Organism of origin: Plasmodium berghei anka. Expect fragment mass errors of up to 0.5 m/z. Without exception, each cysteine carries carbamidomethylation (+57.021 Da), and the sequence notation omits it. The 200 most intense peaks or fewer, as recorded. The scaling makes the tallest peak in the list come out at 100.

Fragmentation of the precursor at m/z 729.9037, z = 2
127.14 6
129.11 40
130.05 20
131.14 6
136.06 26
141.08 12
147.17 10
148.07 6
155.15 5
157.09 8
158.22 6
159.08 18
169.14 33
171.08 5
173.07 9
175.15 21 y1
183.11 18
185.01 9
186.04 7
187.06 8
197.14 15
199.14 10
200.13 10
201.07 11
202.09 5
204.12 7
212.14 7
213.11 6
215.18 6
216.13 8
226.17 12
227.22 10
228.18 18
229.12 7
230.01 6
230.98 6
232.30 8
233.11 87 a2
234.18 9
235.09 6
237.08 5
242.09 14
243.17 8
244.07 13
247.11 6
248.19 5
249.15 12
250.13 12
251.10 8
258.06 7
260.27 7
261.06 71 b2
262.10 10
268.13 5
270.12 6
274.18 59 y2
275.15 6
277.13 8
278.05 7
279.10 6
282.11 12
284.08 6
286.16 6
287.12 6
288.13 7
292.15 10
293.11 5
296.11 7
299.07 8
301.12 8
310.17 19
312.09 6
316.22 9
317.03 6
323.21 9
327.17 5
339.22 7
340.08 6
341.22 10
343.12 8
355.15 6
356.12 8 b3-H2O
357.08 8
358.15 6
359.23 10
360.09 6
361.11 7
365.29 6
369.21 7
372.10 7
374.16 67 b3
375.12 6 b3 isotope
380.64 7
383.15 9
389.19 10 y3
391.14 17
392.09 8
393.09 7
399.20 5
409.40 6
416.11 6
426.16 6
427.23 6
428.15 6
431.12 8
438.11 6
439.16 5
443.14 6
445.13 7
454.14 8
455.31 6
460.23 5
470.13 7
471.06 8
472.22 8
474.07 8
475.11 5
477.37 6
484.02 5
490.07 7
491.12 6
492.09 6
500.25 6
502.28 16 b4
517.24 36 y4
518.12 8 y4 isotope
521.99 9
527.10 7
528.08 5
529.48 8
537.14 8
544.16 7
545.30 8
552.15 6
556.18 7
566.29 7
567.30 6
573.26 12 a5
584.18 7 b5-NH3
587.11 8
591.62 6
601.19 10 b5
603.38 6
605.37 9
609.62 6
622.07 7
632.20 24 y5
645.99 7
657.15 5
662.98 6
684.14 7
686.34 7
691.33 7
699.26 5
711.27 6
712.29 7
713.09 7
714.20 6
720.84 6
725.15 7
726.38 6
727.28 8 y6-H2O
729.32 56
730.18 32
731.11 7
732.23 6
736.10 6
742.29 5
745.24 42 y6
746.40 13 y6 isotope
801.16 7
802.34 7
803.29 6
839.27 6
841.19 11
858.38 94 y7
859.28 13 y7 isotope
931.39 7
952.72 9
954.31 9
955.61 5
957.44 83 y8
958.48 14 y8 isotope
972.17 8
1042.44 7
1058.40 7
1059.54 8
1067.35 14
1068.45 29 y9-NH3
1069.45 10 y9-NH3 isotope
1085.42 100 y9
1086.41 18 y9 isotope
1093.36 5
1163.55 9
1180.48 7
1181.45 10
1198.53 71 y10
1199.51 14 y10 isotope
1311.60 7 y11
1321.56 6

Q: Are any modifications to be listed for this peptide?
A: Yes; oxidation on M1.

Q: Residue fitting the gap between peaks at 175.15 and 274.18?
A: The distance between the peaks is 99.03, which fits the residue mass of valine (V), 99.07.

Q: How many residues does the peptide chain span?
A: Number of residues: 12.

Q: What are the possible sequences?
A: M(ox)LLQVLLDQDVR
Est. probability: 99%

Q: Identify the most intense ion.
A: At m/z 1085.42 the ion is y9, which denotes the last 9 residues (QVLLDQDVR), charge 1+.

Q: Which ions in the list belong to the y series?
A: y1, y2, y3, y4, y5, y6, y7, y8, y9, y10 and y11.

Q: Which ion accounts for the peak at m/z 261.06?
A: Peak at m/z 261.06, assigned b2: the first 2 residues (ML), charge 1+.